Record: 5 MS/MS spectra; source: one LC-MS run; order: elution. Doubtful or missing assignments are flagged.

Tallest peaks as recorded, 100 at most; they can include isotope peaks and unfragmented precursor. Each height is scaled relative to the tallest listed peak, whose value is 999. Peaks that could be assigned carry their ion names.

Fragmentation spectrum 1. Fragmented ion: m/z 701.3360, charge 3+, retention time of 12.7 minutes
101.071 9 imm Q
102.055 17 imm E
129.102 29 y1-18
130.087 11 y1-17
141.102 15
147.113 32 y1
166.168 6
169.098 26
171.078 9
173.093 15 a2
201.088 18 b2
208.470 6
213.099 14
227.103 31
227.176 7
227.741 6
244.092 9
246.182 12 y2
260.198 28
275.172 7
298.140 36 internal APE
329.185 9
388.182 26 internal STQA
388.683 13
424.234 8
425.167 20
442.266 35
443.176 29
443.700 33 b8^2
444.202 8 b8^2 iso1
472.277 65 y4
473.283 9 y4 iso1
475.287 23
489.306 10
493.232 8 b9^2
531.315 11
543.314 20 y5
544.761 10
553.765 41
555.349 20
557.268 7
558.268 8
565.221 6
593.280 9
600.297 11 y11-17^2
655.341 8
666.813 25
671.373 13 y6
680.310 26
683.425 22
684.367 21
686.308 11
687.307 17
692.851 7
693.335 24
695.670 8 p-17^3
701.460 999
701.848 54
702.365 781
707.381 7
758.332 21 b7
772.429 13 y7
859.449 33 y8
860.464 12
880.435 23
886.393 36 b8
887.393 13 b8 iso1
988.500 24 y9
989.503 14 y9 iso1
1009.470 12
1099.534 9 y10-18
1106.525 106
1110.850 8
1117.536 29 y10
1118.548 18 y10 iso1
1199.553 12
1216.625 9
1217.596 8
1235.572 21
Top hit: AEEKNN[+0.9840]AQVEESTQAPEVK
Reliability: weak, 55%
Competing matches: AEEKN[+0.9840]NAQVEESTQAPEVK (weak, 40%)
These differ only in where the modification sits.

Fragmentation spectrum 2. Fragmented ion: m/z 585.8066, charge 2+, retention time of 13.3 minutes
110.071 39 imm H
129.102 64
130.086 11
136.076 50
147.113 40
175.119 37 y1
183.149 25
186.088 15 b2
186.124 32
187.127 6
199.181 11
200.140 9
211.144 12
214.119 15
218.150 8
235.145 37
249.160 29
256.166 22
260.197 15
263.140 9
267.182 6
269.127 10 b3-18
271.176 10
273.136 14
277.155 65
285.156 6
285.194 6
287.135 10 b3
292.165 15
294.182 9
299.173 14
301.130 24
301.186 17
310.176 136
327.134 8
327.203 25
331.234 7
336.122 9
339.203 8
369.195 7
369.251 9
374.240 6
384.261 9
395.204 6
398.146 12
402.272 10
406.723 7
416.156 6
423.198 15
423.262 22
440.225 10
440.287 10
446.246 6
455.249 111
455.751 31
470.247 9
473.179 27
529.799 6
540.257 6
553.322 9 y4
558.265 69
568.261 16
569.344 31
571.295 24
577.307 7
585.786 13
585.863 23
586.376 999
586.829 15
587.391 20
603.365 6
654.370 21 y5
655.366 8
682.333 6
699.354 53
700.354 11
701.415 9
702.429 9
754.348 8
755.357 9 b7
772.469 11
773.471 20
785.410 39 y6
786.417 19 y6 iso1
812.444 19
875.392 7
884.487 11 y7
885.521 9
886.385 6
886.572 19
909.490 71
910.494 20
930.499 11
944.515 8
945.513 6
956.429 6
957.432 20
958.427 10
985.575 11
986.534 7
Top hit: ANTVMTHIQR
Reliability: strong, 90%
Competing matches: none found

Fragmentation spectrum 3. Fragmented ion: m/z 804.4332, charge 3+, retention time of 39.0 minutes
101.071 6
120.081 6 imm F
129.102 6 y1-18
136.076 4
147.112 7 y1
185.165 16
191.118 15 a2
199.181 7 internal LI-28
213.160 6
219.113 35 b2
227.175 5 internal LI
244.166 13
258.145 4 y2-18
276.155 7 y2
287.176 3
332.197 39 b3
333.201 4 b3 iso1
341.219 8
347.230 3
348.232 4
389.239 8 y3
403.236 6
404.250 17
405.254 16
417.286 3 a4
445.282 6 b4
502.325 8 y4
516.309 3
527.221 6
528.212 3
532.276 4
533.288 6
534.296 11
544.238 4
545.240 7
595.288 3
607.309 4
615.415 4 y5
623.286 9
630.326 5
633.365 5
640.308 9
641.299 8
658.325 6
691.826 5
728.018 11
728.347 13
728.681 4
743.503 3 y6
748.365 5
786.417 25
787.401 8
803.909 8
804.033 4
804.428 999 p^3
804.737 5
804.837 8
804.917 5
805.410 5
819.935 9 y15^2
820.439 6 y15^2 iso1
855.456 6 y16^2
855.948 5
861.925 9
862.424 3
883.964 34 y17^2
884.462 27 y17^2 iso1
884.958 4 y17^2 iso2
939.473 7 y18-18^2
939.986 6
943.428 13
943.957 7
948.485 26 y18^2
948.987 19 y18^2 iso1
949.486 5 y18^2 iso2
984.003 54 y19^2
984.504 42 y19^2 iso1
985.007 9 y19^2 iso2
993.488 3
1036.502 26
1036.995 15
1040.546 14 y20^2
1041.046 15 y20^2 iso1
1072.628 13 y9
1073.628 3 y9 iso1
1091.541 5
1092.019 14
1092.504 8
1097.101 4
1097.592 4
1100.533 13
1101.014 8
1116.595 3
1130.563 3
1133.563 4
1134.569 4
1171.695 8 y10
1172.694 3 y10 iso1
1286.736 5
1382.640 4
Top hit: AFLIAEGAN[-17.0265]GPTDVEAEKILLEK
Reliability: moderate, 70%
Competing matches: another sequence or form (very weak, 30%)

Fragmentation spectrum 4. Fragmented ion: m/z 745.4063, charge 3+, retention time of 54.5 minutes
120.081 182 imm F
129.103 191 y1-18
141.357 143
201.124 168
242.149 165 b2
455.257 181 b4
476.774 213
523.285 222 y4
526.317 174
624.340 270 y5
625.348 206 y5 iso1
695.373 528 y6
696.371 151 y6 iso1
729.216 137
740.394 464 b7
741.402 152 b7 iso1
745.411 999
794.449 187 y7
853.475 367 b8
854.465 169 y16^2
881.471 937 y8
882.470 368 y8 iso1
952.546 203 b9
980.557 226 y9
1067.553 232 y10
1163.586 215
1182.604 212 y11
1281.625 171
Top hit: LQNVAVDIVVDSVSVATTFQK at M+1
Reliability: strong, 90%
Competing matches: none found

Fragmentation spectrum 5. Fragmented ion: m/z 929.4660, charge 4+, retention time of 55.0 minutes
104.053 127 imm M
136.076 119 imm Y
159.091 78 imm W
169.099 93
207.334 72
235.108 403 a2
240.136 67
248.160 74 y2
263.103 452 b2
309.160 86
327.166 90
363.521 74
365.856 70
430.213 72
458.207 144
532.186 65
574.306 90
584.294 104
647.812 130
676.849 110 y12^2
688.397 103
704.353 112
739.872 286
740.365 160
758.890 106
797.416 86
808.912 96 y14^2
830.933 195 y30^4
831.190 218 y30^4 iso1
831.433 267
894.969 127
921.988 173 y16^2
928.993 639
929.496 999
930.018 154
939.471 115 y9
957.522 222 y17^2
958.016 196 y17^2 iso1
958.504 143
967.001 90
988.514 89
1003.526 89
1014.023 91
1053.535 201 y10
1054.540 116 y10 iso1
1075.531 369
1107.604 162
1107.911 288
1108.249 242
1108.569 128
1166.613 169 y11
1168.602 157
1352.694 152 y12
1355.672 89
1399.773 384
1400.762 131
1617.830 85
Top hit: DFMPPEGKTPLTDEEIAIITYWINSSNAGFKTK at M+1
Reliability: strong, 90%
Competing matches: none found

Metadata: The study's record names Cellulophaga lytica and Pseudosulfitobacter pseudonitzschiae. Experimental condition: material: cells from agar colonies; medium: RMAR agar (1.2% agar). The protein sample was treated with trypsin for digestion. Spectra were acquired by HCD fragmentation; the instrument was Orbitrap Exploris 480.